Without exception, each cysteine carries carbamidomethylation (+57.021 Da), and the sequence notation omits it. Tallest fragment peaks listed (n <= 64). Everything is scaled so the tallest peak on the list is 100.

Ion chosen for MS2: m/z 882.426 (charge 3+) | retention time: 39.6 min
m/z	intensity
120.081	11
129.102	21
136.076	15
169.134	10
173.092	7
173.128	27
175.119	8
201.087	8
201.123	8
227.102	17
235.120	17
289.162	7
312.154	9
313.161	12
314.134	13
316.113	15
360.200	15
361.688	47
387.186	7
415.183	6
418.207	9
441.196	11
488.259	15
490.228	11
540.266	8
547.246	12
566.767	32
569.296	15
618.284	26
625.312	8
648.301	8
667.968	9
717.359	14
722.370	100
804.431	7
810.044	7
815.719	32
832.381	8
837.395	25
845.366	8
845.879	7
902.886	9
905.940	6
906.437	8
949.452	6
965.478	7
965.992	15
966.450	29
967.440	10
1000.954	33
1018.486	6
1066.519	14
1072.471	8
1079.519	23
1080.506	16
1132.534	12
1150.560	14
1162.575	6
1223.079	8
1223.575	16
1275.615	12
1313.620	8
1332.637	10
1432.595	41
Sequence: SLPESPHSPATLDYALEDPHQGQR (0.99)
Mods: none
Elemental formula: C114H173N33O40
Bond coverage: 14 of 23
From protein: Testis-specific Y-encoded-like protein 6 (TSPYL6, Q8N831)
Location: 2-25
Organism: Homo sapiens
Neutral mass: 2644.256 Da
Order not fixed by the main ion series: S1-L2, P3-S5, P6-H7, P9-D13, G22-Q23
Fragment assignments: y6 at 722.370, y6 2+ at 361.688, y22 3+ at 815.719, y8 at 966.450, a2 at 173.128, y7 at 837.395, y9 at 1079.519, int PH at 235.120, int PE at 227.102, y22 2+ M+1 at 1223.575, imm(Y) at 136.076, y4 at 488.259, y3 at 360.200, y19 2+ at 1066.519, y10 at 1150.560, int PES at 314.134, y10-H2O at 1132.534, y5 2+ at 313.161, b13 at 1332.637, b8 2+ at 418.207, b2 at 201.123, y5 at 625.312, y22 2+ at 1223.079, y11 at 1313.620, y16 2+ M+1 at 906.437, y1 at 175.119, y11-H2O 2+ at 648.301, y9 2+ at 540.266, int AT at 173.092, y16 2+ at 905.940, y17 2+ at 949.452

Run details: Sample: Homo sapiens. Protease: trypsin. Fragmentation = HCD.